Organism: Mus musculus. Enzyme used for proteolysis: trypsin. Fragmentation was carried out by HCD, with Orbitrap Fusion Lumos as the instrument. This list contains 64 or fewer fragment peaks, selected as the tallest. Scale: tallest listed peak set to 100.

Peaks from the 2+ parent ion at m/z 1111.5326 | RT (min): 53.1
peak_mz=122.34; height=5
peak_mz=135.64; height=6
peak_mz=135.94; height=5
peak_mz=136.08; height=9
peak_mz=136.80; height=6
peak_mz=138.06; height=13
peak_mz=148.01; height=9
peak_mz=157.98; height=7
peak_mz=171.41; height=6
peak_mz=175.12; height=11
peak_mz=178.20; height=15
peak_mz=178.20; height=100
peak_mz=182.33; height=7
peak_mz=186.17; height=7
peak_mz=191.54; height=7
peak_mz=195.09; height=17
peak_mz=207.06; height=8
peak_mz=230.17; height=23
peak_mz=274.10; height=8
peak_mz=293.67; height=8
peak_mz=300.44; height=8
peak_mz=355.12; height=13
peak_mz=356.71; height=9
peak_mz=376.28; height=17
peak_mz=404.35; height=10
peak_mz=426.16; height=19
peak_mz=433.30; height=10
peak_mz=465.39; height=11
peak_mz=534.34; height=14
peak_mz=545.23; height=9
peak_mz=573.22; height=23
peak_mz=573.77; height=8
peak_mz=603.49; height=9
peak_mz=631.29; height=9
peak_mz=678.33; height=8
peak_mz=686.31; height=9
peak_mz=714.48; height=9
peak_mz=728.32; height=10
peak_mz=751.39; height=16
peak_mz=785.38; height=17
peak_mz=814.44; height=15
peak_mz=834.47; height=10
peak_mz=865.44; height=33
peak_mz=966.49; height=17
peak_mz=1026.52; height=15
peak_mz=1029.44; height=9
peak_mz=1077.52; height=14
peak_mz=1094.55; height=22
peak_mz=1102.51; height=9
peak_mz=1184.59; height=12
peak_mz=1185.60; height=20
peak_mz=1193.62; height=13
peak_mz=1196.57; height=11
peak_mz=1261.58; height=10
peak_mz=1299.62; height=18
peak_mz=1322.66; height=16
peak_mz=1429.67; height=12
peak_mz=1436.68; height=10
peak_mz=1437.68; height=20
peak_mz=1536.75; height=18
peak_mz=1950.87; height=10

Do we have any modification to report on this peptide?
Yep: carbamidomethylation on C3, carbamidomethylation on C16 and a TMT 6/10/11-plex tag on K19.

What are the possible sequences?
HGC[Carbamidomethyl]AFLVDEVQTGGGC[Carbamidomethyl]TGK[TMT6plex]
Posterior probability: 99%
Also possible: none

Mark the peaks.
  195.09 b_2
  230.17 tag ion
  355.12 b_3
  376.28 y_1
  426.16 b_4
  433.30 y_2
  534.34 y_3
  545.23 a_5
  573.22 b_5
  686.31 b_6
  751.39 y_5
  785.38 b_7
  865.44 y_7
  966.49 y_8
  1029.44 b_9
  1077.52 y_9-NH3
  1094.55 y_9
  1102.51 precursor-H2O(2+)
  1193.62 y_10
  1322.66 y_11
  1437.68 y_12
  1536.75 y_13

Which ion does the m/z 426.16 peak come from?
mz=426.16; ion=b_4; description=the first 4 residues (HGCA), charge 1+

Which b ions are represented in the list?
b2, b3, b4, b5, b6, b7 and b9.

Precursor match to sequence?
By calculation the m/z is 1111.5302, which means an error of +2.1 ppm.

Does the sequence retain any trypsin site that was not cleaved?
None were missed.